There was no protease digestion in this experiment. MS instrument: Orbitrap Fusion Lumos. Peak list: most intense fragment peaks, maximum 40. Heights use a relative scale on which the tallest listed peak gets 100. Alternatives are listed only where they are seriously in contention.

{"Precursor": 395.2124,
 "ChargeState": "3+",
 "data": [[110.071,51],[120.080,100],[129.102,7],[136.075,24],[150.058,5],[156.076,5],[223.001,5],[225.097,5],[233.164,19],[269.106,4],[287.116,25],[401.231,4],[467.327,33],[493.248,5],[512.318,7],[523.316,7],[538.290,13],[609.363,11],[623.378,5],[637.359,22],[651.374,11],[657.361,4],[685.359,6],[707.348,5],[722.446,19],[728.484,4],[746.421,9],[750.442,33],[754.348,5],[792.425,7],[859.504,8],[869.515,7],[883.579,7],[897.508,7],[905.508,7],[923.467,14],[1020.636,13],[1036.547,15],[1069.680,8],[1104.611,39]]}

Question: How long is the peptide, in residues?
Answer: It contains 9 residues.

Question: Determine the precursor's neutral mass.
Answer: 1182.615 Da [(m/z − 1.00728) × 3].

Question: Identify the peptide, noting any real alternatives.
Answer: FLMRHLVHM
Confidence in the match: 0.99

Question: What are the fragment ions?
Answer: 150.058 is y1, 287.116 is y2, 792.425 is y6, 923.467 is y7, 1036.547 is y8, 685.359 is b5, 897.508 is b7, 269.106 is y2-H2O, 233.164 is a2, 657.361 is a5, 869.515 is a7, 401.231 is int. LMR, 538.290 is int. LMRH, 110.071 is imm(H), 120.080 is imm(F)

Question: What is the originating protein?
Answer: Rho GTPase-activating protein 30 (ARHGAP30, Q7Z6I6, Homo sapiens), residues 147 to 155.

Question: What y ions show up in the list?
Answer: y1, y2, y6, y7 and y8.

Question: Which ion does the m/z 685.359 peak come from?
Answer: What appears at m/z 685.359 is b5, namely the first 5 residues (FLMRH), charge 1+.